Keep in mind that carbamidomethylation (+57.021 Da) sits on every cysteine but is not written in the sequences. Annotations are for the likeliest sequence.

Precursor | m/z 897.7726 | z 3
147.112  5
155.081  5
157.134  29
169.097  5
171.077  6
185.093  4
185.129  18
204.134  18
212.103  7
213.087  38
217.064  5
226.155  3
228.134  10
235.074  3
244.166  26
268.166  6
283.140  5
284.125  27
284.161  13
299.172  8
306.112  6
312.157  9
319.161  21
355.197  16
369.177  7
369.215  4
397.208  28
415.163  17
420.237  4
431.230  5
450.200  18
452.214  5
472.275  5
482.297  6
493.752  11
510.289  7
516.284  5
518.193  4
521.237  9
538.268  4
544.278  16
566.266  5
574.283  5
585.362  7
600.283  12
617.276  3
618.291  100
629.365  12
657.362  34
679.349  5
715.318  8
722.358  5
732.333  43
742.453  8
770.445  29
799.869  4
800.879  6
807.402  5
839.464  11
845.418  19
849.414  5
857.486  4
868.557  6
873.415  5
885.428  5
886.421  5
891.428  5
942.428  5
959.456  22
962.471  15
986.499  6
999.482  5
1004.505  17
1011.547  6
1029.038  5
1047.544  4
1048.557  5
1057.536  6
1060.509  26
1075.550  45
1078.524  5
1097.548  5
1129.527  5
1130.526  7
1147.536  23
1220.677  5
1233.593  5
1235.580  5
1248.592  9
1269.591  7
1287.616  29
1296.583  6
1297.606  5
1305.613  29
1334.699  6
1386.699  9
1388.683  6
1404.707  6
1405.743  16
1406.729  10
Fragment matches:
147.112  y_1
204.134  y_2
319.161  y_3
450.200  y_4
521.237  y_5
618.291  y_6
732.333  y_7
845.418  y_8
959.456  y_9
1060.509  y_10
1147.536  y_11
574.283  y_11++
1248.592  y_12
1305.613  y_13
268.166  b_3
397.208  b_4
510.289  b_5
657.362  b_6
770.445  b_7
857.486  b_8
1004.505  b_9
1075.550  b_10
1287.616  b_12
1386.699  b_13
600.283  y_6-H2O
715.318  y_7-NH3
942.428  y_9-NH3
1129.527  y_11-H2O
1130.526  y_11-NH3
799.869  y_16-H2O++
839.464  b_8-H2O
986.499  b_9-H2O
1011.547  b_10-CH4SO
1057.536  b_10-H2O
369.215  a_4
482.297  a_5
629.365  a_6
742.453  a_7
155.081  int. PG
169.097  int. AP
185.093  int. PD-CO
212.103  int. NP
213.087  int. PD
217.064  int. SM[Oxidation]-H2O
228.134  int. NL
235.074  int. SM[Oxidation]
283.140  int. NPA
284.125  int. PGE
306.112  int. SM[Oxidation]A
312.157  int. PDV
369.177  int. PDVG
415.163  int. PAMD
544.278  int. PGELF
Candidate: LPGELFISM[Oxidation]APDVGTSTNLNPAMDGK (0.99)
Theoretical neutral mass: 2690.2932 Da; Mass error: +1.0 ppm; Neutral mass: 2690.296 Da; Order not fixed by the main ion series: L1-G3, P11-D12

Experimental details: Sample details: organism: Bdellovibrio bacteriovorus; material: cells; extract: whole cell extract; method: Q Exactive, HCD, 120 min gradient. Protease used: trypsin. Fragmentation technique: HCD.